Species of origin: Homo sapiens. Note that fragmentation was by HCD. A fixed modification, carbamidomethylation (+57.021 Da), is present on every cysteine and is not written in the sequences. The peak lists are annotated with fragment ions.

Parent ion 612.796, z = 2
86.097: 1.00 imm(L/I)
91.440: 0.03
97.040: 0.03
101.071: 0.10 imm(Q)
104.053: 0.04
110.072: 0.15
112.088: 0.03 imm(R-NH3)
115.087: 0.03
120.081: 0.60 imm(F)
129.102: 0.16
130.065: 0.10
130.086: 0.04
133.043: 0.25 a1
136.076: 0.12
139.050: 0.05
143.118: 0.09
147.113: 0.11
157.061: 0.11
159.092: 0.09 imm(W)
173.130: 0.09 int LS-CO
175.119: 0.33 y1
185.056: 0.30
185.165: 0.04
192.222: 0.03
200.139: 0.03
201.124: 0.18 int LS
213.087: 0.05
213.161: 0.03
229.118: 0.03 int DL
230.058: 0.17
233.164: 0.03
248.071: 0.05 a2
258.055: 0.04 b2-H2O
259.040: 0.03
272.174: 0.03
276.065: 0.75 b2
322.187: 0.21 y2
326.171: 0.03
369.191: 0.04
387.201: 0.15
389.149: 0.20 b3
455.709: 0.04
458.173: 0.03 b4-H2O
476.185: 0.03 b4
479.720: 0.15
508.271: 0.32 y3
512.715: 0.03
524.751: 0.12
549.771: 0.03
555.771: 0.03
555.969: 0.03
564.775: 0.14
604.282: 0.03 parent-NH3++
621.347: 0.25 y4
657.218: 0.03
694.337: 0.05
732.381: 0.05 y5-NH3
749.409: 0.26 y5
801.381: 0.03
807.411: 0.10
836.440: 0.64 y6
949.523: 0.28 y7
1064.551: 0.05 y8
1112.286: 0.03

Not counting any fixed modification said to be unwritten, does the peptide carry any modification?
No reportable modification.

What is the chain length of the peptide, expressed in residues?
The peptide has 9 residues.

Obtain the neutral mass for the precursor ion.
With 1.00728 as the proton mass, (m/z − 1.00728) × 2 = 1223.577 Da.

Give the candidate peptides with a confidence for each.
CDLSQLWFR 99%

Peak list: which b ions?
b2, b3 and b4.